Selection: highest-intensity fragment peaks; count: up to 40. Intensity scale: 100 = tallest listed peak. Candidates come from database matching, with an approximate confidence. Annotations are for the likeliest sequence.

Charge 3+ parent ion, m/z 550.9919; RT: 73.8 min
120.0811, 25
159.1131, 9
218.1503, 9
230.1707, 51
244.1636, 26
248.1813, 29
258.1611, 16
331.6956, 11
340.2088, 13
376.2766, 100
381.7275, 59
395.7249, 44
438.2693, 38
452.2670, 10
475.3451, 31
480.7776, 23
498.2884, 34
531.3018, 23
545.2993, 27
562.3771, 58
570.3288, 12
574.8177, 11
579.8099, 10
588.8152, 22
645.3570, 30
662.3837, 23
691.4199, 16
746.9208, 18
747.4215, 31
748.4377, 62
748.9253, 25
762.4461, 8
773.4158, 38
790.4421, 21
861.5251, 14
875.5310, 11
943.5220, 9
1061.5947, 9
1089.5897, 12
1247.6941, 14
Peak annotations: 376.2766 y1+ +K[+229.1629]; 475.3451 y2+ +V; 562.3771 y3+ +S; 691.4199 y4+ +E; 748.4377 y5+ +G; 861.5251 y6+ +L; 258.1611 b2++ +[+229.1629]-RE; 662.3837 b3+ +F; 331.6956 b3++; 790.4421 b4+ +Q; 395.7249 b4++; 452.2670 b5++ +L; 480.7776 b6++ +G; 1089.5897 b7+ +E; 545.2993 b7++; 588.8152 b8++ +S; 1247.6941 y9-H2O+; 498.2884 b2-NH3+; 645.3570 b3-NH3+; 773.4158 b4-NH3+; 943.5220 b6-NH3+; 579.8099 b8-H2O++; 762.4461 a4+; 1061.5947 a7+; 120.0811 imm(F); 230.1707 whole tag
Best hit: [+229.1629]-REFQLGESVK[+229.1629]
Reliability: confident
Other contenders: nothing close
Error: +1.9 ppm
Share of listed intensity explained: 70%
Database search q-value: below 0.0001
Order taken from the database: R1-E2

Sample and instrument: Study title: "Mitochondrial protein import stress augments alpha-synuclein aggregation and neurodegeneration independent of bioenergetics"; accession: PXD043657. The sample analysed here came from Mus musculus. Sample details: material: spinal cord, Triton X-100 insoluble fraction; extract: 0.5% Triton X-100 insoluble fraction. The protein sample was treated with trypsin for digestion. The peptides were measured on Orbitrap Fusion Lumos.